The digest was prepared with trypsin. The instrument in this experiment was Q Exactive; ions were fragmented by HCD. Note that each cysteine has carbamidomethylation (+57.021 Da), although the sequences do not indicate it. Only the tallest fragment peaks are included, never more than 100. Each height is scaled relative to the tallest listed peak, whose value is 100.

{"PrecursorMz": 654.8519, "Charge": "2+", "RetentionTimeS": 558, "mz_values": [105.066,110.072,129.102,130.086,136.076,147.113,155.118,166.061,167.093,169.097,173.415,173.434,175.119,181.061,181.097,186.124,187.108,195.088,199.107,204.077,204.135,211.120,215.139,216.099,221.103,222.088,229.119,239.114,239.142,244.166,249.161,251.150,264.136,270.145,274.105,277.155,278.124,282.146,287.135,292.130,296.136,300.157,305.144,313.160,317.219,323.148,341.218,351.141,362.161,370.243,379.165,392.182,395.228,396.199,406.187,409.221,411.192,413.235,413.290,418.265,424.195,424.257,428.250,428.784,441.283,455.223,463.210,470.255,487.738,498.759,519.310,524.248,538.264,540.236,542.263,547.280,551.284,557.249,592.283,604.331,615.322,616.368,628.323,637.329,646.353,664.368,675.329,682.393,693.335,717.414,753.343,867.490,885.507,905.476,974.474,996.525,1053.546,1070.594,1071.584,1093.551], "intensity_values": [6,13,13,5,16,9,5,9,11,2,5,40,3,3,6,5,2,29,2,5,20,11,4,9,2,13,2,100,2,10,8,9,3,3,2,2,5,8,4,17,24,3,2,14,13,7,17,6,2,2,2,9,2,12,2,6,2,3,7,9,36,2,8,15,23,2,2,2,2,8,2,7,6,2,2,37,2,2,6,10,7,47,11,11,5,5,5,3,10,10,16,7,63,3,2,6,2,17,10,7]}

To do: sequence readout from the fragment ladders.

Precursor m/z = 654.8519, charge = 2+, neutral mass = 1307.689 Da.

y ladder, starting at 19.018 for water plus a proton, read from the C-terminus:
y1 147.113: +128.095 = K
y2 204.135: +57.022 = G
y3 317.219: +113.084 = L/I
y4 418.265: +101.046 = T
y5 519.310: +101.045 = T
y6 616.368: +97.058 = P
y7 717.414: +101.046 = T
y9 885.507: +168.093 = tentatively A + P, order unknown
y11 1070.594: +185.087 = tentatively A + N, or G + Q, order unknown
What is left from the last y ion to MH+: 238.10 = tentatively H + T, order unknown

Reading from the N-terminal end, the b series starts at a proton (1.007):
b2 239.114: +238.107 = tentatively H + T, order unknown
b3 296.136: +57.022 = G
b4 424.195: +128.059 = Q
b6 592.283: +168.088 = tentatively A + P, order unknown
b7 693.335: +101.052 = T

Putting the steps together: <238.107>GQ<168.088>TPTTLGK. This is not a full sequence. Read L as L or I.

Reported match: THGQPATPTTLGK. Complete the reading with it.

TH accounts for the 238.107 gap (calc. 238.107).
PA accounts for the 168.088 gap (calc. 168.090).
Whole peptide: calculated 1307.683 Da, measured 1307.689.

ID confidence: very strong, 99%
Fragment annotation: 110.072 Imm-H | 129.102 y1-H2O | 130.086 y1-NH3 | 147.113 y1 | 167.093 int(HG-CO) | 169.097 int(PA) | 181.097 int(TP-H2O) | 186.124 y2-H2O | 187.108 y2-NH3 | 195.088 int(HG) | 199.107 int(TP) | 204.135 y2 | 211.120 a2 | 215.139 int(TL) | 221.103 b2-H2O | 239.114 b2 | 270.145 int(PAT) | 278.124 b3-H2O | 282.146 int(TPT-H2O) | 296.136 b3 | 300.157 int(TPT) | 317.219 y3 | 323.148 int(HGQ) | 396.199 a4 | 406.187 b4-H2O | 418.265 y4 | 424.195 b4 | 487.738 b10-H2O++ | 519.310 y5 | 592.283 b6 | 604.331 y12++ | 616.368 y6 | 675.329 b7-H2O | 693.335 b7 | 717.414 y7 | 867.490 y9-H2O | 885.507 y9 | 974.474 b10-H2O | 1070.594 y11